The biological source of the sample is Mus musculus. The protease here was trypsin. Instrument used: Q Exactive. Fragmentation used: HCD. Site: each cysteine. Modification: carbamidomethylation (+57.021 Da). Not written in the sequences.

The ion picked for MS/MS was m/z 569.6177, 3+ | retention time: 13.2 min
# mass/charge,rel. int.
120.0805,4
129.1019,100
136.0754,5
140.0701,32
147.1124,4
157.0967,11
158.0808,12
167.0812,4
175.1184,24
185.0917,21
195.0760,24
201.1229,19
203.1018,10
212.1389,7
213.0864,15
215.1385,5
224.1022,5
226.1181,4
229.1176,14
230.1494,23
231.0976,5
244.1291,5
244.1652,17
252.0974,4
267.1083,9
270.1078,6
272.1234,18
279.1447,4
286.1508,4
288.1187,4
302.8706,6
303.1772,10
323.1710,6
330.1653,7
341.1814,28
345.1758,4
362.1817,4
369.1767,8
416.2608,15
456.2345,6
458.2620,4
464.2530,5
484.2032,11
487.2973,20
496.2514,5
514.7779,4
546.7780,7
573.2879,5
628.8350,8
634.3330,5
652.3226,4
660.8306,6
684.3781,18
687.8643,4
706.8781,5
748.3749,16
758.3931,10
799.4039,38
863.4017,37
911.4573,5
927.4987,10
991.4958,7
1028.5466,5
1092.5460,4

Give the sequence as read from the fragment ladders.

A precursor at m/z 569.6177 with charge 3+ means a neutral mass of 1705.831 Da.

Stepping through the y ions from the C-terminus, beginning from water plus a proton (19.018):
y1 175.1184: +156.1006 = R
y2 303.1772: +128.0588 = Q
y3 416.2608: +113.0836 = L/I
y4 487.2973: +71.0365 = A
y5 634.3330: +147.0357 = M(+15.99)
y6 748.3749: +114.0419 = N
y7 863.4017: +115.0268 = D
y8 991.4958: +128.0941 = K
y9 1092.5460: +101.0502 = T
Step from the last y ion to MH+: 614.29 = a stretch that the mass alone does not identify

Reading the b ions from the N-terminus, with a proton (1.007) as the start:
b2 231.0976: +230.0903 = perhaps E + T, or M + V (order unknown)
b3 288.1187: +57.0211 = G

Between the cleavages of b 288.1187 and y 1092.5460, by the precursor mass: 327.18 = a stretch that the mass alone does not identify

Sequence with mass gaps: [gap 230.0903]G[gap 327.18]TKDNM(ox)ALQR. I and L are not distinguished.

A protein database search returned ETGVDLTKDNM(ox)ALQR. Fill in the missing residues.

Gap 230.0903 -> ET (230.090)
Gap 327.18 -> VDL (327.179)
Peptide mass: 1705.830 Da (calculated).

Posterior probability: 99%
Peak identities: 175.1184 (y1); 203.1018 (a2); 213.0864 (b2-H2O); 231.0976 (b2); 270.1078 (b3-H2O); 272.1234 (int(GVD)); 286.1508 (y2-NH3); 288.1187 (b3); 303.1772 (y2); 330.1653 (int(DLT)); 345.1758 (int(TKD)); 369.1767 (b4-H2O); 416.2608 (y3); 458.2620 (int(DLTK)); 464.2530 (y8-CH4SO++); 484.2032 (b5-H2O); 487.2973 (y4); 496.2514 (y8++); 514.7779 (y9-CH4SO++); 546.7780 (y9++); 628.8350 (y11-CH4SO++); 634.3330 (y5); 652.3226 (y11-NH3++); 660.8306 (y11++); 684.3781 (y6-CH4SO); 748.3749 (y6); 799.4039 (y7-CH4SO); 863.4017 (y7); 927.4987 (y8-CH4SO); 991.4958 (y8); 1028.5466 (y9-CH4SO); 1092.5460 (y9)